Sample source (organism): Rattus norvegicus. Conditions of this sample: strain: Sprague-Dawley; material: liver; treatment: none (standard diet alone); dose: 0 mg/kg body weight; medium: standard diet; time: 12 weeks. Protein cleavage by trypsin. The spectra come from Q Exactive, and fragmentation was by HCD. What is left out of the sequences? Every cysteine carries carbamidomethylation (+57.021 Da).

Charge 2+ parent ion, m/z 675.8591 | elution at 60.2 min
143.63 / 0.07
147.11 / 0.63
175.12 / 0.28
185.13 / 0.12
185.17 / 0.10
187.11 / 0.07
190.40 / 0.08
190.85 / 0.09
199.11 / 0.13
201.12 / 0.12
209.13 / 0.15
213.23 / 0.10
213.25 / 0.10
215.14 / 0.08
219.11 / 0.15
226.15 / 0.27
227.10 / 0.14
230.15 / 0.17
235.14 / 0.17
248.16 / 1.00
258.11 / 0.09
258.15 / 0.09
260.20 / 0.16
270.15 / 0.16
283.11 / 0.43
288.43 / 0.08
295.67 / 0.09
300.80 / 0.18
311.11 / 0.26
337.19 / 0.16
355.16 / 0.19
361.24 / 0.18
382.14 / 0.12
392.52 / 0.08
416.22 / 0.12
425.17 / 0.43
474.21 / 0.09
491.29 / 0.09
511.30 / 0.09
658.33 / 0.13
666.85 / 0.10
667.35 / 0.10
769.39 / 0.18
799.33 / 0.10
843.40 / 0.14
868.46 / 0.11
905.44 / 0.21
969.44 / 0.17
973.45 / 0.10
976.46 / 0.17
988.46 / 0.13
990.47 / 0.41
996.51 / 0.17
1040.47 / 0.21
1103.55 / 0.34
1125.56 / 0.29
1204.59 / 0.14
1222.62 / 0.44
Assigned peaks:
147.11 y1+
248.16 y2+
361.24 y3+
769.39 y6+
868.46 y7+
996.51 y8+
1125.56 y9+
1222.62 y10+
226.15 b2+
843.40 b7+
990.47 b8+
1103.55 b9+
1204.59 b10+
230.15 y2-H2O+
491.29 y4-NH3+
209.13 b2-NH3+
337.19 b3-H2O+
973.45 b8-NH3+
666.85 prec-H2O++
667.35 prec-NH3++
199.11 int PE-CO
215.14 int IT
227.10 int PE
258.11 int EQ
355.16 int PEQ
Top hit: KPEQVCTFITK, probability 99%
Mods: only the fixed ones; Molecular formula: C60H99N15O18S; Calculated monoisotopic mass: 1349.7013 Da; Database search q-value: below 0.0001; Protein: Dipeptidyl peptidase 4 (Dpp4, P14740); Order not shown by the fragments: C6-T7